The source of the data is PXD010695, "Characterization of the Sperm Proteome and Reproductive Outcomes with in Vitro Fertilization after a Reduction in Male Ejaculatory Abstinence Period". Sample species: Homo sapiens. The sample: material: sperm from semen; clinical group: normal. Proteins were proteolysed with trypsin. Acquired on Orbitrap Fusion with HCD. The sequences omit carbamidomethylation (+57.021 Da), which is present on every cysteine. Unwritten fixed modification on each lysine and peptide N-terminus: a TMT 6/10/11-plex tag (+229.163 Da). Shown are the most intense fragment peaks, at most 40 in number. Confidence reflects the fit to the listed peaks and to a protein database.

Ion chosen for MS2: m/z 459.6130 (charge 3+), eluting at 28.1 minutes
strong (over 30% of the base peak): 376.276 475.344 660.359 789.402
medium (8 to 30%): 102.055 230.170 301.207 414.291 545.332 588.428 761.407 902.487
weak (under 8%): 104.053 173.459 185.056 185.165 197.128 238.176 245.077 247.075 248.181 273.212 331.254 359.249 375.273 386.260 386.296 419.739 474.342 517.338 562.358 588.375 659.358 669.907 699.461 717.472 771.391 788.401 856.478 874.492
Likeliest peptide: ALMDEIVK [0.99]
Mods: only the fixed ones | Formula: C56[13C]8H111N11[15N]2O17S | Calculated monoisotopic mass: 1375.8151 Da | Precursor mass error: +1.5 ppm | Intensity explained: 94% | Bonds covered: 7 of 7 | Protein: Phosphoglycerate kinase 2 (PGK2, P07205) | Protein's organism: Homo sapiens | Order not shown by the fragments: none
Assigned peaks: y2 (475.344), b5 (789.402), y1 (376.276), b4 (660.359), b2 (414.291), a5 (761.407), b3 (545.332), y3 (588.428), intact tag (230.170), b1 (301.207), immonium E (102.055), b6 (902.487), int. DE (245.077), immonium M (104.053), a2 (386.296), a6 (874.492), y2(2+) (238.176), a1 (273.212), y4 (717.472), a3 (517.338), b5-H2O (771.391), y1-NH3 (359.249), y4-H2O (699.461), int. MD (247.075)